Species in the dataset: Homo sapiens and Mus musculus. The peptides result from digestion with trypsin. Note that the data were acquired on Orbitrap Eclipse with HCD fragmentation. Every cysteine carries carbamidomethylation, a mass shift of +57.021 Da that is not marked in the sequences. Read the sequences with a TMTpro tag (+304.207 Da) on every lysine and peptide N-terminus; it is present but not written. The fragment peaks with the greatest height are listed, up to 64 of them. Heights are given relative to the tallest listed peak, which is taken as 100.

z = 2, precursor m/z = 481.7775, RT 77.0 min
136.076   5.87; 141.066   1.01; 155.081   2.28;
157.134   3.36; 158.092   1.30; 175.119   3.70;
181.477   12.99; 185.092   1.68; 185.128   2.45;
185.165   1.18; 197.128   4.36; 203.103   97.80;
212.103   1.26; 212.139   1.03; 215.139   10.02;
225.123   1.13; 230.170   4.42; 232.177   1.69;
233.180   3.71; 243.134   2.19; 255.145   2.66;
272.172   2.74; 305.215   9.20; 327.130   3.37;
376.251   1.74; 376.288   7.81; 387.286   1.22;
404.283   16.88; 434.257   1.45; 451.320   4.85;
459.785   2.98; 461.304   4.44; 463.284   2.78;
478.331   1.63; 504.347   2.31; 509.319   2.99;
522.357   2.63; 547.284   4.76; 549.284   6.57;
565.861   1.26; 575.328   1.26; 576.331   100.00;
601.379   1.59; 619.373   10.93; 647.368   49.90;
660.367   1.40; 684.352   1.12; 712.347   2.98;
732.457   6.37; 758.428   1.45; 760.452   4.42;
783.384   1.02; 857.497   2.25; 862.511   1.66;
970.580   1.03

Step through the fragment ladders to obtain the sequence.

Precursor record: m/z 481.7775 | charge 2+ | neutral mass 961.540 Da.

b ions, from the N-terminus, starting at a proton (1.007):
b1 404.283: +403.276 = V with the terminal +304.21
b2 461.304: +57.021 = G
b3 576.331: +115.027 = D
b4 647.368: +71.037 = A
b5 760.452: +113.084 = L/I
b6 857.497: +97.045 = P
Last b ion to MH+ minus water: 87.04 = S

Assigned peptide VGDAIPS, theoretical mass 961.541 Da. The steps do not tell L from I, so the letters chosen there are not shown by the ladders.

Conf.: high
Assignments: 576.33 b3 | 203.10 y2 | 647.37 b4 | 404.28 b1 | 619.37 a4 | 305.22 tag ion | 376.29 a1 | 732.46 a5 | 461.30 b2 | 760.45 b5 | 157.13 int(AI-CO) | 185.13 int(AI) | 857.50 b6 | 185.09 y2-H2O